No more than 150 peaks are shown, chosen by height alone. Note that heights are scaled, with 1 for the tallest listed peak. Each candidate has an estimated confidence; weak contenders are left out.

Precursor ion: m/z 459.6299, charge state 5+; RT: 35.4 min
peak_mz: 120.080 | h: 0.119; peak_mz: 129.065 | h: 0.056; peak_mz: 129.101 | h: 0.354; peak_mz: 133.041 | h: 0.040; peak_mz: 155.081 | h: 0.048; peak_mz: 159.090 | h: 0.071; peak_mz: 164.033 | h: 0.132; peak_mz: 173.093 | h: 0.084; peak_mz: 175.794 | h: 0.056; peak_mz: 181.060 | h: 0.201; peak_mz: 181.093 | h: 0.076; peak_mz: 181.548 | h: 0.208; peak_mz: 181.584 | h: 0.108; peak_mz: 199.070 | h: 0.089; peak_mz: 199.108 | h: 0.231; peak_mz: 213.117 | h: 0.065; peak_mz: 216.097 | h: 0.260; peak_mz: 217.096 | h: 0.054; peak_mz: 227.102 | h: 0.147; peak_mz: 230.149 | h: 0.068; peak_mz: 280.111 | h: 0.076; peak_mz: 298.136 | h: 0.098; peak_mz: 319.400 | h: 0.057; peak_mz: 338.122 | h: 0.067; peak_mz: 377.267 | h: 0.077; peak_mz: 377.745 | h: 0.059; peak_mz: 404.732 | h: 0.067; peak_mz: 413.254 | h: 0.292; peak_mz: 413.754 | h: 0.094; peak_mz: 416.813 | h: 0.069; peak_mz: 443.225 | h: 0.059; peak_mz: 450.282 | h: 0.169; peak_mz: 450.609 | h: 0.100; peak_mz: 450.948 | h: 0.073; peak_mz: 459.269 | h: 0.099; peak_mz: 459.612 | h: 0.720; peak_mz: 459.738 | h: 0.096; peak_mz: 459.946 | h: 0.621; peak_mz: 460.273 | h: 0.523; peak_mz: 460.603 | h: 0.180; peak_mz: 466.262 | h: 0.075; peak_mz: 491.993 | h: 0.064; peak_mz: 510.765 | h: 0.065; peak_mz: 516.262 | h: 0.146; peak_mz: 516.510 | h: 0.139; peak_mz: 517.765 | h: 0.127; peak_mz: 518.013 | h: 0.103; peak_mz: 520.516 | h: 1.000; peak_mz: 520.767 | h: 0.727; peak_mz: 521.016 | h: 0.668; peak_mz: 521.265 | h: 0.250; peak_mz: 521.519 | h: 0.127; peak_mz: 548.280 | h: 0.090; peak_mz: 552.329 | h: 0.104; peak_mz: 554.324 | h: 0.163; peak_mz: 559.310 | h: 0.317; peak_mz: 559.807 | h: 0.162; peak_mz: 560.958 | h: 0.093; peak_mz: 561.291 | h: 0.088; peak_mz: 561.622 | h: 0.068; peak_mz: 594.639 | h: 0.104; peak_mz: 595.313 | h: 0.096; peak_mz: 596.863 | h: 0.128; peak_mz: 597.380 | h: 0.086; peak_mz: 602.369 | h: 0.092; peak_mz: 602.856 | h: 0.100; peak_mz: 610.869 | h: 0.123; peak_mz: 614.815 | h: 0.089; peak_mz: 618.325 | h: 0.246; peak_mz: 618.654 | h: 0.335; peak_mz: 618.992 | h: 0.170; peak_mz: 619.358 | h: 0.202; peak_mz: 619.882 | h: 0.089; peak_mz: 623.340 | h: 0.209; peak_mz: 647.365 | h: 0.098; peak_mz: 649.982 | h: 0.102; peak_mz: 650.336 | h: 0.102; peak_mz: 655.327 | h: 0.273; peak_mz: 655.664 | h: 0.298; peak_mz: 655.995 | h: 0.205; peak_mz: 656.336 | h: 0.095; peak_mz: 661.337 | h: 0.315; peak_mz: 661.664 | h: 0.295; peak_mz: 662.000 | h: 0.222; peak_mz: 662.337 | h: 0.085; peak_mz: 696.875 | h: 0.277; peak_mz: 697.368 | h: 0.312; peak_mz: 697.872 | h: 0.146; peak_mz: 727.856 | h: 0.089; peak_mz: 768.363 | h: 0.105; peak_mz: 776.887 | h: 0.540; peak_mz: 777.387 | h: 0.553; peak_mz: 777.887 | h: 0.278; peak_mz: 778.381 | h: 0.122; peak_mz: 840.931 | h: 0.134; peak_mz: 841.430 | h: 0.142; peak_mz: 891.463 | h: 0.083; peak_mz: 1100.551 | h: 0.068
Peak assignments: 647.365: y5 | 466.262: y7 2+ | 559.310: y8 2+ | 623.340: y9 2+ | 696.875: y10 2+ | 776.887: y11 2+ | 840.931: y12 2+ | 560.958: y12 3+ | 891.463: y13 2+ | 594.639: y13 3+ | 618.325: y14 3+ | 661.337: y15 3+ | 216.097: b2 | 614.815: y9-NH3 2+ | 768.363: y11-NH3 2+ | 199.070: b2-NH3 | 120.080: F immonium | 159.090: W immonium | 559.807: y8 2+ iso1 | 561.291: y12 3+ iso1 | 561.622: y12 3+ iso2 | 618.654: y14 3+ iso1 | 618.992: y14 3+ iso2 | 777.387: y11 2+ iso1 | 777.887: y11 2+ iso2 | 841.430: y12 2+ iso1
First choice: SQPEATKC(cam)FQWQRNMRKV
Estimated confidence: confident, 99%
Mods: carbamidomethylation on C8
Elemental formula: C98H156N32O28S2
Share of listed intensity explained: 28%
Bonds covered: 11 of 17
From protein: Lactotransferrin (LTF, P02788)
Location: 31-48
Observed mass: 2293.113 Da

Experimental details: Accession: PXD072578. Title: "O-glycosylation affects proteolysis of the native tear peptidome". Material from Homo sapiens was analysed. Experimental condition: material: tear fluid; extract: endogenous peptides (10 kDa filtrate). Undigested sample; no protease applied. Instrument used: Orbitrap Eclipse. Fragmentation used: HCD.